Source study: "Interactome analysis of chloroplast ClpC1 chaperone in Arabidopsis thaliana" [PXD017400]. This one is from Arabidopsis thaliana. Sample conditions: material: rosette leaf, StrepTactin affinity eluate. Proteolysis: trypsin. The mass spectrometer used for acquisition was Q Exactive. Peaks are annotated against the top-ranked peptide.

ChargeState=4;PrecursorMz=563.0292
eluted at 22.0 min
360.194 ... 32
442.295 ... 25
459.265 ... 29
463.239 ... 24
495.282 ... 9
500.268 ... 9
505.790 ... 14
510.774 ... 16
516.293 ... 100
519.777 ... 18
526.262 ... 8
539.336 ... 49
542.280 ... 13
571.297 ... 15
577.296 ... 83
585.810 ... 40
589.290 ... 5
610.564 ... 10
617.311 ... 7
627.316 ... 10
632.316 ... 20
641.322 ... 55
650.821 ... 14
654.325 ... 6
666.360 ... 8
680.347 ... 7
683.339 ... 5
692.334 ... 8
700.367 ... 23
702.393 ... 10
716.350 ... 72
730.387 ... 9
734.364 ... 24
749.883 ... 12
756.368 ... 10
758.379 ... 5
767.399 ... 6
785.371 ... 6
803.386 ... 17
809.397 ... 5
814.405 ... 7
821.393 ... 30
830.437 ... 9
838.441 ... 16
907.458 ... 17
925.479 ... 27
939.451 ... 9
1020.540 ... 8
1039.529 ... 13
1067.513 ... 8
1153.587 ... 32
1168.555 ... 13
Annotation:
360.194  y3
459.265  y4
516.293  y5
734.364  y6
821.393  y7
666.360  b6
767.399  b7
838.441  b8
925.479  b9
463.239  b9 2+
519.777  b10 2+
1153.587  b11
577.296  b11 2+
641.322  b12 2+
758.379  b14 2+
654.325  b18 3+
692.334  b19 3+
803.386  y7-H2O
907.458  b9-H2O
1020.540  b10-H2O
510.774  b10-H2O 2+
632.316  b12-H2O 2+
Candidate sequences:
* LTGKHETASIDQFSW[Dioxidation]GVANR, 0.90
Modifications: dioxidation on W15
Molecular formula: C97H149N29O33
Calculated monoisotopic mass: 2248.0873 Da
Precursor mass error: +0.2 ppm
Matched intensity: 57%